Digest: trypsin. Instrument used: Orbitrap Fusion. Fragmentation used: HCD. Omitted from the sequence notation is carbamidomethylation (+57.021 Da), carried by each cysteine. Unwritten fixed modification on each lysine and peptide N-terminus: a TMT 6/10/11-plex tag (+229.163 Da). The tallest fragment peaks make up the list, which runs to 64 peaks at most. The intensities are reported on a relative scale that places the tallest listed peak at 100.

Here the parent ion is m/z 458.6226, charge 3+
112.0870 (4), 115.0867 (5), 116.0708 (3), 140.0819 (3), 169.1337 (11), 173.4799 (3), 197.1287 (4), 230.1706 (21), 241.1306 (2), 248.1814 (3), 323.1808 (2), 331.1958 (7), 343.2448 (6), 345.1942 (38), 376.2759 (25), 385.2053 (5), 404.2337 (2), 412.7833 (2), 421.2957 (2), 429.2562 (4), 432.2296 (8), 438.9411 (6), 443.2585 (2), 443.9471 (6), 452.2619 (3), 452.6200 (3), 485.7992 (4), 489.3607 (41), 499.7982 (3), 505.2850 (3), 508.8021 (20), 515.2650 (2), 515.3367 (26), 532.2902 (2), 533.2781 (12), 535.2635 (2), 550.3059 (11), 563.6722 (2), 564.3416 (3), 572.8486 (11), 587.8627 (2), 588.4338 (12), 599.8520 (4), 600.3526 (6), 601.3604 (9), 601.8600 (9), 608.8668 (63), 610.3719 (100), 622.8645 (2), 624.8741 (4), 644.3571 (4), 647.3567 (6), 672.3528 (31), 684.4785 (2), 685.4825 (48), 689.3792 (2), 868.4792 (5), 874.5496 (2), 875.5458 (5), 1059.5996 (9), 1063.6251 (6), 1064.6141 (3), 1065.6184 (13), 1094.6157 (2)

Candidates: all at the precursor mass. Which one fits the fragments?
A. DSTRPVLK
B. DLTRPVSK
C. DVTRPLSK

The answer is A.

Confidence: confident, 99%
Matched peaks:
R-NH3 immonium 112.0870
internal PV-CO 169.1337
internal PV 197.1287
cleaved tag 230.1706
y4++ 343.2448
b1+ 345.1942
y1+ 376.2759
b5-NH3++ 385.2053
a2+ 404.2337
y5-NH3++ 412.7833
y5++ 421.2957
b2+ 432.2296
b6++ 443.2585
parent-H2O+++ 452.6200
y2+ 489.3607
b7++ 499.7982
a3+ 505.2850
b3-H2O+ 515.2650
y7++ 515.3367
b3+ 533.2781
y3+ 588.4338
b4-NH3+ 672.3528
y4+ 685.4825
b4+ 689.3792
b6-NH3+ 868.4792